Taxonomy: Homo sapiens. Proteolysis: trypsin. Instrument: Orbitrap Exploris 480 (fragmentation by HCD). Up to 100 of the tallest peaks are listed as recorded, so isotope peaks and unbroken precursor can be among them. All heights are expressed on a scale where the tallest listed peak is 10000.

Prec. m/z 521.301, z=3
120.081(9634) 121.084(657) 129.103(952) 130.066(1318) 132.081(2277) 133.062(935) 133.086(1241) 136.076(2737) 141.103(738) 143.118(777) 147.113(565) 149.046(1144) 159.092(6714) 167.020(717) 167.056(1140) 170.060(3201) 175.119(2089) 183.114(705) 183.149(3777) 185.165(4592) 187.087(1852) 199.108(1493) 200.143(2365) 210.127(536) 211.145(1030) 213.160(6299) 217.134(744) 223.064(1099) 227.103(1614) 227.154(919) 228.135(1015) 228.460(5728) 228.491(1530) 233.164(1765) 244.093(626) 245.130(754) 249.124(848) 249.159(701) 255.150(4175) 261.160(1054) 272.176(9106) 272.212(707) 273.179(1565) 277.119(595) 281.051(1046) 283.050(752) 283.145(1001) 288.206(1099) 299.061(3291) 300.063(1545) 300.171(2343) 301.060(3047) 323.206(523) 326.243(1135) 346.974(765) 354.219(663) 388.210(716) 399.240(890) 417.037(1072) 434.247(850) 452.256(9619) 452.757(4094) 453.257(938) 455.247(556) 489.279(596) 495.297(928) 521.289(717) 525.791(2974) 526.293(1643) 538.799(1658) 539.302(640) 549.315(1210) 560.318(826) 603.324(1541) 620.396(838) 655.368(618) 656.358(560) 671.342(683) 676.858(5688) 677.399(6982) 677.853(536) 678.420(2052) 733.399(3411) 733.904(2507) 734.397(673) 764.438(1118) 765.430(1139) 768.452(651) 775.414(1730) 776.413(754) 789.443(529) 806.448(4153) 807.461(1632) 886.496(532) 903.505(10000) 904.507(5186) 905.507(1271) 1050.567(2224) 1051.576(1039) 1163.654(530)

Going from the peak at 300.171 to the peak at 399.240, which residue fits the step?
With a residue mass of 99.068, valine (V) matches the gap of 99.069.

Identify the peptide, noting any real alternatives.
WIVLFPEGGFLRK (very high)

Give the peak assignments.
y1 147.11; y5 620.40; y6 677.40; y7 806.45; y8 903.51; y8 2+ 452.26; y9 1050.57; y9 2+ 525.79; y10 1163.65; b2 300.17; b3 399.24; y1-H2O 129.10; y3-NH3 2+ 200.14; a2 272.18; internal-EGG 244.09; internal-IVL 326.24; Imm-F 120.08; Imm-W 159.09; Imm-F isotope 121.08; a2 isotope 273.18; y8 2+ isotope 452.76; y8 2+ 2nd isotope 453.26; y9 2+ isotope 526.29; y8 isotope 904.51; y8 2nd isotope 905.51; y9 isotope 1051.58

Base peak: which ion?
mz=903.505; ion=y8; description=the last 8 residues (PEGGFLRK), charge 1+

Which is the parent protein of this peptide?
Acyl-CoA:lysophosphatidylglycerol acyltransferase 1 (LPGAT1, Q92604), residues 178 to 190.

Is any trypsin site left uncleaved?
The number of missed sites is 1: after R12.